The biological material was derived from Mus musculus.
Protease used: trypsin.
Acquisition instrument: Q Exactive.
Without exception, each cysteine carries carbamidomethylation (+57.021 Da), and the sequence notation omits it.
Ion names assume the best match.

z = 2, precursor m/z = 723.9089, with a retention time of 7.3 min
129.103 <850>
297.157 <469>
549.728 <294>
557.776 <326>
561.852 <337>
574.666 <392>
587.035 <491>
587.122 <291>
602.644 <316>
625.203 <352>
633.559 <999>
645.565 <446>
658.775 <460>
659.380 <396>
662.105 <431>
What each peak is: {"659.38": "y5", "129.10": "y1-H2O"}
Rank 1: KNYPTLANIERK
Confidence: about even, 60%
Runners-up: other - about even, 40%